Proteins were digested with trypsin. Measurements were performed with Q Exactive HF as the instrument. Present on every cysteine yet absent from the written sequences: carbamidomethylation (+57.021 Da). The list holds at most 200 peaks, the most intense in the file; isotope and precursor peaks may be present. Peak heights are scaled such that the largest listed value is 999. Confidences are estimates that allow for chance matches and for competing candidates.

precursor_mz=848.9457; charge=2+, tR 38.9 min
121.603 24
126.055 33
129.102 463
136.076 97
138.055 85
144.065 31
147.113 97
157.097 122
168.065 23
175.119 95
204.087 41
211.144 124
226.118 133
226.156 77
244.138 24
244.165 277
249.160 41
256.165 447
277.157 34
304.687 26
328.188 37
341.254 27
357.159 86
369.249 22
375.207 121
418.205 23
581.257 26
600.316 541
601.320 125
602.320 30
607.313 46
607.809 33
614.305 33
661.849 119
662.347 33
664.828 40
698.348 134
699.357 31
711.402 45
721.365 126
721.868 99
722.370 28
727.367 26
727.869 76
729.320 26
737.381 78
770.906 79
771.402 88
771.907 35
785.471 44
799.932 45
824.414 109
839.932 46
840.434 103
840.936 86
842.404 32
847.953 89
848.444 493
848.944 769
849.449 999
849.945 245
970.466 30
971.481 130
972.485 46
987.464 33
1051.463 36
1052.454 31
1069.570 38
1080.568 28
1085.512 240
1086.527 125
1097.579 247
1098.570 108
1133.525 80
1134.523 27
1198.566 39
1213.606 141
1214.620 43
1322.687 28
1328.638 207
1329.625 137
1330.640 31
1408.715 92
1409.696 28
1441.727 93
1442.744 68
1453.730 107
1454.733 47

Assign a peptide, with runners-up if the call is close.
  GVVIDKNFSHPQMPK, very strong, 99%

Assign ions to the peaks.
a2 at 129.102 | y1 at 147.113 | b2 at 157.097 | int PQ at 226.118 | y2-18 at 226.156 | y2 at 244.165 | b3 at 256.165 | int VID at 328.188 | a4 at 341.254 | int PQM at 357.159 | b4 at 369.249 | y3 at 375.207 | y5 at 600.316 | y5 isotope at 601.320 | y5 2nd isotope at 602.320 | y10^2 at 607.313 | y10^2 isotope at 607.809 | b12^2 at 661.849 | b12^2 isotope at 662.347 | y11^2 at 664.828 | y12^2 at 721.365 | y12^2 isotope at 721.868 | y12^2 2nd isotope at 722.370 | b13^2 at 727.367 | y6 at 737.381 | y13^2 at 770.906 | y13^2 isotope at 771.402 | y13^2 2nd isotope at 771.907 | y7 at 824.414 | precursor-18^2 at 839.932 | precursor-17^2 at 840.434 | precursor-17^2 isotope at 840.936 | precursor^2 at 848.944 | precursor^2 isotope at 849.449 | precursor^2 2nd isotope at 849.945 | y8 at 971.481 | y8 isotope at 972.485 | b10-17 at 1080.568 | y9 at 1085.512 | b10 at 1097.579 | y10 at 1213.606 | y10 isotope at 1214.620 | b12 at 1322.687 | y11 at 1328.638 | y12 at 1441.727 | b13 at 1453.730 | b13 isotope at 1454.733

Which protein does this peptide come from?
T-complex protein 1 subunit epsilon (100115898, A0A7M7G6V9), residues 228 to 242.

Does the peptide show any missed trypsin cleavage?
missed=1; after K6.

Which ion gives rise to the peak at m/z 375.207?
You are looking at y3 at m/z 375.207, which corresponds to the last 3 residues (MPK), charge 1+.

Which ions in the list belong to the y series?
y1, y2, y3, y5, y6, y7, y8, y9, y10, y11, y12 and y13.